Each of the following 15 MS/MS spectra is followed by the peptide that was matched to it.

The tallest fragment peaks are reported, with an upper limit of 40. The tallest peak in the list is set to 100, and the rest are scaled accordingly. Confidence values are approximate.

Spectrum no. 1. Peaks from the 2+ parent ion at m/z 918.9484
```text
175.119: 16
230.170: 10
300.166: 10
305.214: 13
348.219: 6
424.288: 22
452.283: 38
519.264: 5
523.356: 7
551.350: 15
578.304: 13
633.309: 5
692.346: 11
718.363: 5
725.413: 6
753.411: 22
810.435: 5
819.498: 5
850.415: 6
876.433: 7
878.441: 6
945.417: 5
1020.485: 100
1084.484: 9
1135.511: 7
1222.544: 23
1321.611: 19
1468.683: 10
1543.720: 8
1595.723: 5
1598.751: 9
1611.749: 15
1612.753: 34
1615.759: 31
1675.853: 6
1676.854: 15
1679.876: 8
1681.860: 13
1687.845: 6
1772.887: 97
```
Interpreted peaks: 175.12 (y1); 305.21 (intact tag); 424.29 (a1); 452.28 (b1); 523.36 (a2); 551.35 (b2); 578.30 (y5); 718.36 (y7-CH4SO); 725.41 (a4); 753.41 (b4); 810.44 (b5); 876.43 (y9-CH4SO); 1020.49 (y11-CH4SO); 1084.48 (y11); 1135.51 (y12-CH4SO); 1222.54 (y13-CH4SO); 1321.61 (y14-CH4SO)
Sequences that fit: {"(tmtpro)-FVSDGSGTGM(ox)GFQAR": "probable"}

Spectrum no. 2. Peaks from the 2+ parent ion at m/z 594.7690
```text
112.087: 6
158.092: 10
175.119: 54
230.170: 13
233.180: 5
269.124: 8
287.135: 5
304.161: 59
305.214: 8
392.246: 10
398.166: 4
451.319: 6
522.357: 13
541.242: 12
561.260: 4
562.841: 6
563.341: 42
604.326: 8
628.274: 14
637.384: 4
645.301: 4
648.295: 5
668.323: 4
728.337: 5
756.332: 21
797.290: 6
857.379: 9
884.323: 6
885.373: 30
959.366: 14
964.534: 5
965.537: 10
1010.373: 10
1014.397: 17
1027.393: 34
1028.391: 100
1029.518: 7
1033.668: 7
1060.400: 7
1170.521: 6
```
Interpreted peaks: 112.09 (imm. R-NH3); 158.09 (y1-NH3); 175.12 (y1); 287.14 (y2-NH3); 304.16 (y2); 305.21 (intact tag); 392.25 (b1); 541.24 (b2); 561.26 (y4); 628.27 (b3); 648.30 (y5); 728.34 (a4); 756.33 (b4); 797.29 (y6); 857.38 (a5); 885.37 (b5)
Sequences that fit: {"[+304.2071]-SC[+45.9877]SQEER": "probable"}

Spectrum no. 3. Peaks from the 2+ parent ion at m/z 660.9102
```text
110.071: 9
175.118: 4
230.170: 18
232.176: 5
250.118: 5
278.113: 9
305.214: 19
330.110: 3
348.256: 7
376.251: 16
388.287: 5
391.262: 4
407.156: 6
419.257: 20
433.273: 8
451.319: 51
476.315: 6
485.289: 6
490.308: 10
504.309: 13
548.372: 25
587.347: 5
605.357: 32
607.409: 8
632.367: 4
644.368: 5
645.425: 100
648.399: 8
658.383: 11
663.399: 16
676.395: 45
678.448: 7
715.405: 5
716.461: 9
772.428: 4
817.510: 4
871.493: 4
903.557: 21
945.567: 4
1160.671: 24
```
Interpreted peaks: 305.21 (intact tag); 348.26 (a1); 376.25 (b1); 433.27 (b2); 451.32 (y1); 476.32 (a3); 504.31 (b3); 548.37 (y2); 587.35 (b4-H2O); 605.36 (b4); 645.43 (y3); 648.40 (a5); 658.38 (b5-H2O); 676.40 (b5); 716.46 (y4); 817.51 (y5); 945.57 (y7)
Sequences that fit: {"(tmtpro)-AGATAPPK(tmtpro)": "secure"}

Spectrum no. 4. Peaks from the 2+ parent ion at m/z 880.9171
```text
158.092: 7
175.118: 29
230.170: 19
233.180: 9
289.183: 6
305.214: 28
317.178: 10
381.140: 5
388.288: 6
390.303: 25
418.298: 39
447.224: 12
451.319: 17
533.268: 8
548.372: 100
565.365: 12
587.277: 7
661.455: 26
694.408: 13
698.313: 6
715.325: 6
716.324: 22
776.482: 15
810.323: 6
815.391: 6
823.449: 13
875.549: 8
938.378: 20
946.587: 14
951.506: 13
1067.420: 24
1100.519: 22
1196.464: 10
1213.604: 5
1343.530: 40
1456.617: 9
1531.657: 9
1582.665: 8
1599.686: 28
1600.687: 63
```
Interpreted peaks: 158.09 (y1-NH3); 175.12 (y1); 305.21 (intact tag); 390.30 (a1); 418.30 (b1); 533.27 (y4); 565.37 (b2); 694.41 (b3); 810.32 (y6); 823.45 (b4); 938.38 (y7); 951.51 (b5); 1067.42 (y8); 1196.46 (y9); 1343.53 (y10)
Sequences that fit: {"[+304.2071]-IFEEQC[+45.9877]QTQER": "probable"}

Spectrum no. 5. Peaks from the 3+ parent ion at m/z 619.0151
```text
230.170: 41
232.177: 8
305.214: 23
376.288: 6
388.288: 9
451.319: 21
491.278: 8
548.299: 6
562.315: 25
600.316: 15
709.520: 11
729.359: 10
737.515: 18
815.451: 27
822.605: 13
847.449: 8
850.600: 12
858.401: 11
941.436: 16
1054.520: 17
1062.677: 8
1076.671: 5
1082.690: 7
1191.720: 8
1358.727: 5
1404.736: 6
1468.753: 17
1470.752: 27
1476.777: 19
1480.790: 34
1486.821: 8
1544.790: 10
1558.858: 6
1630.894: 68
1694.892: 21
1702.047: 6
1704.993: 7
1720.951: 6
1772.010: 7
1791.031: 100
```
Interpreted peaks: 305.21 (intact tag); 451.32 (y1); 600.32 (y2); 709.52 (a1); 729.36 (y3); 737.52 (b1); 822.61 (a2); 850.60 (b2); 858.40 (y4); 941.44 (y5-CH4SO); 1054.52 (y6-CH4SO); 1062.68 (b4-CH4SO); 1191.72 (b5-CH4SO)
Sequences that fit: {"[+304.2071]-K[+304.2071]LM[+15.9949]EEC[+45.9877]K[+304.2071]": "probable"}

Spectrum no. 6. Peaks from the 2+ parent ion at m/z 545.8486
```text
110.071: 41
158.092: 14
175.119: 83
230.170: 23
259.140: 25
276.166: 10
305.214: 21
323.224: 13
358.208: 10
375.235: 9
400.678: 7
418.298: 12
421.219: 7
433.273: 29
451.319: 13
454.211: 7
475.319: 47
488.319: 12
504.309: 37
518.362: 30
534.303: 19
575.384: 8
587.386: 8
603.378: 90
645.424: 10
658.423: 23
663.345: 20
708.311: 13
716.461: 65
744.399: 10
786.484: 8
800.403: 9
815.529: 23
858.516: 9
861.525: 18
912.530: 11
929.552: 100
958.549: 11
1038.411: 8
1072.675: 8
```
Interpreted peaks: 158.09 (y1-NH3); 175.12 (y1); 259.14 (y2-NH3); 276.17 (y2); 305.21 (intact tag); 358.21 (y3-NH3); 375.24 (y3); 433.27 (b1); 488.32 (y4); 504.31 (b2); 575.38 (a3); 587.39 (y5); 603.38 (b3); 658.42 (y6); 716.46 (b4); 815.53 (b5)
Sequences that fit: {"(tmtpro)-QAVIVTR": "secure"}

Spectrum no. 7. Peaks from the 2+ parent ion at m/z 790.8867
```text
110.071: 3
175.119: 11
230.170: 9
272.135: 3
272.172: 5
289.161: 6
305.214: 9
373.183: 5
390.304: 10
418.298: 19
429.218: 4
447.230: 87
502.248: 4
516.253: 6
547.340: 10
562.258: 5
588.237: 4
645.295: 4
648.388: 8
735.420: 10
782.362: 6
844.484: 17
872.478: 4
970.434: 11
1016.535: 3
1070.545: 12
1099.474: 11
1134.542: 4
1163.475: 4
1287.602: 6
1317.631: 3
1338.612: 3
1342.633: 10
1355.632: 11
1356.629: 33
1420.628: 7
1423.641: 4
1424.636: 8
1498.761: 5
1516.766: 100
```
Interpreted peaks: 110.07 (imm. H); 175.12 (y1); 272.14 (y2-NH3); 289.16 (y2); 305.21 (intact tag); 373.18 (y3-NH3); 390.30 (a1); 418.30 (b1); 429.22 (y4-H2O); 447.23 (y4); 547.34 (b2); 562.26 (y5); 645.30 (y6-CH4SO); 648.39 (b3); 735.42 (b4); 844.48 (a5); 872.48 (b5); 970.43 (y9-CH4SO); 1070.55 (b7-CH4SO); 1099.47 (y10-CH4SO); 1134.54 (b7); 1163.48 (y10)
Sequences that fit: {"(tmtpro)-IETSHM(ox)DGTNR": "secure"}

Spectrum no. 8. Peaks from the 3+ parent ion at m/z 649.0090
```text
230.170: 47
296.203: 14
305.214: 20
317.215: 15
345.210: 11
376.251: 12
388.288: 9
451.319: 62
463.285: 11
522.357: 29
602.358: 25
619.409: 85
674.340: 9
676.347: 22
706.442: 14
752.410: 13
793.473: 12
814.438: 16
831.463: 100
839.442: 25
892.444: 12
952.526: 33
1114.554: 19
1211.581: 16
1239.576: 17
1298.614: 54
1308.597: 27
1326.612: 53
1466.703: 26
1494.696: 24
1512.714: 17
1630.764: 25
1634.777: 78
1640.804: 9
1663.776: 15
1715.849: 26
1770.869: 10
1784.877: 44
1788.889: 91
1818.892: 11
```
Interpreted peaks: 305.21 (intact tag); 345.21 (y4-NH3 2+); 376.25 (b1); 451.32 (y1); 463.29 (b2); 522.36 (y2); 602.36 (b3-NH3); 619.41 (y3); 706.44 (y4); 793.47 (y5); 814.44 (b5-NH3); 831.46 (b5); 1114.55 (y8); 1211.58 (y9-H2O); 1239.58 (b9); 1298.61 (a10); 1308.60 (b10-H2O); 1326.61 (b10); 1466.70 (a12); 1494.70 (b12)
Sequences that fit: {"[+304.2071]-ASRPDATC[+45.9877]SSPAK[+304.2071]": "probable"}

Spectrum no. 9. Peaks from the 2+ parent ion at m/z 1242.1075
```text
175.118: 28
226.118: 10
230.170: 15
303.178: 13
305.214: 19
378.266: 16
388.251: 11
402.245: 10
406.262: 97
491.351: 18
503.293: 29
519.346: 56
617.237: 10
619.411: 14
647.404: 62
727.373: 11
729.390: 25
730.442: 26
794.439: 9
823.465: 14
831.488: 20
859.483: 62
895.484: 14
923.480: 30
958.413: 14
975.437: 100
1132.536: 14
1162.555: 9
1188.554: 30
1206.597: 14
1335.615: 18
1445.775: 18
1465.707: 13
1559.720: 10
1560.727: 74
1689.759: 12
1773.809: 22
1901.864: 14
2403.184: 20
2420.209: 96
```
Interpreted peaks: 175.12 (y1); 226.12 (internal PQ); 303.18 (y2); 305.21 (intact tag); 378.27 (a1); 402.25 (y3); 406.26 (b1); 491.35 (a2); 503.29 (y4); 519.35 (b2); 619.41 (a3); 647.40 (b3); 729.39 (y6); 730.44 (b4-CH4SO); 794.44 (b4); 859.48 (b5-CH4SO); 895.48 (a5); 923.48 (b5); 958.41 (y8-NH3); 975.44 (y8); 1188.55 (y11); 1335.62 (y12); 1560.73 (y14); 1689.76 (y15)
Sequences that fit: {"[+304.2071]-TIQM[+15.9949]EPQFGGVPC[+45.9877]PETVQR": "probable"}

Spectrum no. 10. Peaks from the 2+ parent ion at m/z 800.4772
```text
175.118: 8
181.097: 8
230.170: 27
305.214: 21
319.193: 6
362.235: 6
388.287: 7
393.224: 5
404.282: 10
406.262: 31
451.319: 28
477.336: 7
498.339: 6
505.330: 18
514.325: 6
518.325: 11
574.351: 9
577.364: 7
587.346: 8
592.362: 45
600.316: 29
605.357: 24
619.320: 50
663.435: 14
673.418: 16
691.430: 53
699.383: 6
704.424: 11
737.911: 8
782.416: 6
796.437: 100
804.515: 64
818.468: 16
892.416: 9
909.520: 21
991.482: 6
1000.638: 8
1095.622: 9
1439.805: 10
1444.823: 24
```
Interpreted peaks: 305.21 (intact tag); 406.26 (b1); 451.32 (y1); 477.34 (a2); 505.33 (b2); 574.35 (b3-H2O); 592.36 (b3); 600.32 (y2); 663.44 (a4); 673.42 (b4-H2O); 691.43 (b4); 699.38 (y3); 796.44 (y4); 804.52 (b5); 909.52 (y5); 1000.64 (b7); 1095.62 (y7)
Sequences that fit: {"[+304.2071]-TVSVLPVC[+45.9877]K[+304.2071]": "probable"}

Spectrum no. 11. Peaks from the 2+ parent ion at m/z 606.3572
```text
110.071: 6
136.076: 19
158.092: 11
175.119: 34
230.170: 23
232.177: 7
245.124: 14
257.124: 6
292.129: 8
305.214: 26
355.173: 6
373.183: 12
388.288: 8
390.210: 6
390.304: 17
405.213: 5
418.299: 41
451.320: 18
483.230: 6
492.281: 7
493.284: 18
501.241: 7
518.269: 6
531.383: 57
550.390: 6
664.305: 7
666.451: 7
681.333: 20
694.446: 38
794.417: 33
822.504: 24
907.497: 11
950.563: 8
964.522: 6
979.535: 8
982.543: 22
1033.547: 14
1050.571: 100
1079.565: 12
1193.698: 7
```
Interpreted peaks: 136.08 (imm. Y); 158.09 (y1-NH3); 175.12 (y1); 245.12 (y2-NH3); 257.12 (internal QQ); 292.13 (internal YQ); 305.21 (intact tag); 373.18 (y3-NH3); 390.21 (y3); 390.30 (a1); 405.21 (internal LYQ); 418.30 (b1); 501.24 (y4-NH3); 518.27 (y4); 531.38 (b2); 664.31 (y5-NH3); 666.45 (a3); 681.33 (y5); 694.45 (b3); 794.42 (y6); 822.50 (b4); 950.56 (b5)
Sequences that fit: {"(tmtpro)-LLYQQSR": "secure"}

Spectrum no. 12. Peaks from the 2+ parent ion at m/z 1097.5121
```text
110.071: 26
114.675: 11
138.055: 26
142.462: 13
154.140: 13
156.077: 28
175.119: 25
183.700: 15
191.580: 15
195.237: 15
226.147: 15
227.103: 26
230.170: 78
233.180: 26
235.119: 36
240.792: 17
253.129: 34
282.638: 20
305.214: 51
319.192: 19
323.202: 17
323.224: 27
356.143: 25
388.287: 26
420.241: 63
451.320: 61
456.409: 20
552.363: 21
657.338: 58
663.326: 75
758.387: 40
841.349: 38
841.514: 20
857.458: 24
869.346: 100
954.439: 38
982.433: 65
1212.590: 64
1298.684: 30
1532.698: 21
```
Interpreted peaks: 227.10 (internal PE); 305.21 (intact tag); 356.14 (internal PEE); 420.24 (b1); 451.32 (y1); 657.34 (y3); 663.33 (b3); 758.39 (y4); 841.35 (a5); 857.46 (y5); 869.35 (b5); 954.44 (a6); 982.43 (b6); 1212.59 (y8)
Sequences that fit: {"[+304.2071]-DQDGC[+45.9877]LPEEVTGC[+45.9877]K[+304.2071]": "probable"}

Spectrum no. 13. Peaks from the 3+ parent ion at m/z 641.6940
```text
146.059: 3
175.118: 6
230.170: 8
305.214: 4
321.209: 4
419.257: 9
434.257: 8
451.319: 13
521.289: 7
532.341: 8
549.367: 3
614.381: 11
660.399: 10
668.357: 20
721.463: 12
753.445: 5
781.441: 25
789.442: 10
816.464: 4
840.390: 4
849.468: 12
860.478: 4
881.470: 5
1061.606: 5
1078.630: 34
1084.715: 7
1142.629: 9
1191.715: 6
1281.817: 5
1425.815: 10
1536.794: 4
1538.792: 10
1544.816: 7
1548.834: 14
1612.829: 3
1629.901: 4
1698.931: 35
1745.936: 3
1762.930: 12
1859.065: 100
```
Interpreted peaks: 175.12 (y1); 305.21 (intact tag); 434.26 (b1); 521.29 (b2); 668.36 (b3); 753.45 (a4); 781.44 (b4); 860.48 (b5-H2O); 1078.63 (y7-CH4SO); 1142.63 (y7); 1191.72 (y8-CH4SO); 1425.82 (y10-CH4SO)
Sequences that fit: {"(tmtpro)-ESFLPFSM(ox)GK(tmtpro)R": "secure"}

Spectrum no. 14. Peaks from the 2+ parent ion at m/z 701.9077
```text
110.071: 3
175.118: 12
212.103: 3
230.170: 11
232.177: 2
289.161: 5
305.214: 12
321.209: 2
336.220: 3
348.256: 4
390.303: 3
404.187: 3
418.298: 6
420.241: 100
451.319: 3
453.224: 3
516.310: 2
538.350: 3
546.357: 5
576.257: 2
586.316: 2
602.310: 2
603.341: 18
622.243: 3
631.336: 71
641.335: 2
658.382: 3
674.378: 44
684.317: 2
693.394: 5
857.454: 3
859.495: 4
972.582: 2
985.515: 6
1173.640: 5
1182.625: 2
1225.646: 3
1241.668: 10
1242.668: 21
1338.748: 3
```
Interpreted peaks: 175.12 (y1); 305.21 (intact tag); 390.30 (a1); 418.30 (b1); 546.36 (b2); 641.34 (y5-NH3); 693.39 (parent-NH3 2+); 857.45 (y7); 859.50 (b5); 972.58 (b6); 985.52 (y8)
Sequences that fit: {"(tmtpro)-LQAQNIQQR": "probable"}

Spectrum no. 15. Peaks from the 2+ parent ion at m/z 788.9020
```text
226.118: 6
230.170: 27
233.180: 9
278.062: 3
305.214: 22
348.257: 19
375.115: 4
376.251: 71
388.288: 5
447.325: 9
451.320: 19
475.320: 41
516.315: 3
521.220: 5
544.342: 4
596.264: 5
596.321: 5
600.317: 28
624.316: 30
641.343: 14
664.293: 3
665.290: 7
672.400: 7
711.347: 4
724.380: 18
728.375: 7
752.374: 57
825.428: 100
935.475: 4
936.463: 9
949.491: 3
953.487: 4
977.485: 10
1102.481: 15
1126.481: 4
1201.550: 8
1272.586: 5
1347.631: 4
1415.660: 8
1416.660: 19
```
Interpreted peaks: 226.12 (internal QP); 278.06 (internal C[+45.9877]Q); 305.21 (intact tag); 348.26 (a1); 375.12 (internal C[+45.9877]QP); 376.25 (b1); 447.33 (a2); 451.32 (y1); 475.32 (b2); 596.32 (a3); 600.32 (y2); 624.32 (b3); 711.35 (y3-NH3); 724.38 (a4); 728.38 (y3); 752.37 (b4); 825.43 (y4); 936.46 (y5-NH3); 949.49 (a6); 953.49 (y5); 977.49 (b6); 1102.48 (y6); 1126.48 (b7); 1201.55 (y7)
Sequences that fit: {"[+304.2071]-AVC[+45.9877]QPQC[+45.9877]K[+304.2071]": "probable"}

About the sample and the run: Sample species: Mus musculus. Proteolysis was carried out with trypsin. Recorded on Orbitrap Fusion Lumos.